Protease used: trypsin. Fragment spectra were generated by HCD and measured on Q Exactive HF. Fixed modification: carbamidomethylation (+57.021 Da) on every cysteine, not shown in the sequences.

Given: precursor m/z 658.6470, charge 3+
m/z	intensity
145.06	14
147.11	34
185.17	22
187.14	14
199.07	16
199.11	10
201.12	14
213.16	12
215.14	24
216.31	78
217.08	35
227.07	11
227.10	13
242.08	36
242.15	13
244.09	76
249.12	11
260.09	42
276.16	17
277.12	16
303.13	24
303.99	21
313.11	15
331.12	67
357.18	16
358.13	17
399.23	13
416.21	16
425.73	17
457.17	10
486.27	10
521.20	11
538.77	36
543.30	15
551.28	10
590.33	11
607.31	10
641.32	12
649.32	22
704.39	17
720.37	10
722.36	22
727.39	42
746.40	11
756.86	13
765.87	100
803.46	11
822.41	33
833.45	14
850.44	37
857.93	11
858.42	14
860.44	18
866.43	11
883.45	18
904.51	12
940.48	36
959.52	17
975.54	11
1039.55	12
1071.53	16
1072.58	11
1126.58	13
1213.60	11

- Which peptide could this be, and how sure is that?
  1. GSDAISETSSVGHIEDLEK (0.99)

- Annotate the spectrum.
  765.87: y14^2; 331.12: b4; 260.09: b3; 940.48: y8; 242.08: b3-H2O; 147.11: y1; 822.41: y15^2; 303.13: a4; 722.36: y13^2; 649.32: y12-NH3^2; 883.45: y7; 276.16: y2; 313.11: b4-H2O; 145.06: b2; 858.42: y16^2 iso1; 1126.58: y10; 756.86: y14-H2O^2; 1039.55: y9; 746.40: y6; 866.43: y7-NH3; 1213.60: y11; 857.93: y16^2; 607.31: y11^2

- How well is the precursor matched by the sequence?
  Taking 658.6481 as the calculated m/z, the error equals -1.7 ppm.

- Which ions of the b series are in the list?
  b2, b3 and b4.